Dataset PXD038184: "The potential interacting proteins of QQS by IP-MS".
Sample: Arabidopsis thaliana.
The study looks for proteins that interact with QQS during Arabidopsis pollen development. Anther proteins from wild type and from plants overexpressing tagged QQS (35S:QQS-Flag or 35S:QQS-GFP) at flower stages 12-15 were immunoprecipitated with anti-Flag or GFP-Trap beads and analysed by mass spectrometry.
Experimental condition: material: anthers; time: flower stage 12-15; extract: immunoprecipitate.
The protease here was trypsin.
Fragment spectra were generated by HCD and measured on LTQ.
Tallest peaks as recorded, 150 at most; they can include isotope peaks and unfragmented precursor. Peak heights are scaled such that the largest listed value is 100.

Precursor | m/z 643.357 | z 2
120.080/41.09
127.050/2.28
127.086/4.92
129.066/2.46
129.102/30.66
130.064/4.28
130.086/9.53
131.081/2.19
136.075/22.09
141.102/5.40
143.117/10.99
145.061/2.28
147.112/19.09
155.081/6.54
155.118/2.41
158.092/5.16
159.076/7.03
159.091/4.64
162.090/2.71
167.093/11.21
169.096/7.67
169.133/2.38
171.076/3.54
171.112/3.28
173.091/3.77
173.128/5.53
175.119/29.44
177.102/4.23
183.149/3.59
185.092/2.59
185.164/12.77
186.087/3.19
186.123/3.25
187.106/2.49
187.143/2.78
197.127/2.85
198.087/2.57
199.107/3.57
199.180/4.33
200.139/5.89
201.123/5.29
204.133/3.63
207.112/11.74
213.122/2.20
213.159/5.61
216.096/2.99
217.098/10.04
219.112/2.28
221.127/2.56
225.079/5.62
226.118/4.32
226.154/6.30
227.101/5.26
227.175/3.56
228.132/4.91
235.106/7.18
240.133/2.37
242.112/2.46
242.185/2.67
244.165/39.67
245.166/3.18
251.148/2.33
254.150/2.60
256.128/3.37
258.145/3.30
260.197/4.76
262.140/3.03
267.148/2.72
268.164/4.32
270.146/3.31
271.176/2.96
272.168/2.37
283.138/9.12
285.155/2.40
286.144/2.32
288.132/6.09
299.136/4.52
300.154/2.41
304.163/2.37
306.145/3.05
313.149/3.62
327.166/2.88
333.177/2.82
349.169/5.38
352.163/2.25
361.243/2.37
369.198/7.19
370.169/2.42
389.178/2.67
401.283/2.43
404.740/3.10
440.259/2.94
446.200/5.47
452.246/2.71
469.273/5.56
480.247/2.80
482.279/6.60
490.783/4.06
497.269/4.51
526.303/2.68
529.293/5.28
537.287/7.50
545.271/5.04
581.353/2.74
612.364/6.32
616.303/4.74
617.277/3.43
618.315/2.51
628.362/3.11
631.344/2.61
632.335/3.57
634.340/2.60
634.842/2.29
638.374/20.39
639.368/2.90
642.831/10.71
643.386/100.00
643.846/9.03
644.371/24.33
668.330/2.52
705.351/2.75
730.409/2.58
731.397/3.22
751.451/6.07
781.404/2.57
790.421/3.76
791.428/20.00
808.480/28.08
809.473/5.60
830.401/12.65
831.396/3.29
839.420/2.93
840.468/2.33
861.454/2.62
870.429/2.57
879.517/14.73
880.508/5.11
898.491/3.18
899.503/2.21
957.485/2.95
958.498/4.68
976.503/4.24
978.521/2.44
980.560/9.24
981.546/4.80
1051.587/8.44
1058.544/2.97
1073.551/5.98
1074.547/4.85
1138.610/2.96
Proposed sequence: FSATAGLGVIH[Carbamidomethyl]R 90%
Intensity explained: 25%
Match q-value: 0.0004
Precursor neutral mass: 1284.699 Da
Assignments:
Imm-F	120.080
y1-NH3	158.092
y1	175.119
a2	207.112
b2-H2O	217.098
internal GLG	228.132
b2	235.106
b3-H2O	288.132
b3	306.145
y2	369.198
b4-H2O	389.178
y7(2+)	404.740
y8(2+)	440.259
y3	482.279
y9(2+)	490.783
y10(2+)	526.303
y4	581.353
prec-H2O(2+)	634.340
prec-H2O(2+)+i	634.842
y5	638.374
b8	705.351
y6	751.451
y7	808.480
y8	879.517
y9	980.560
y10	1051.587
y11	1138.610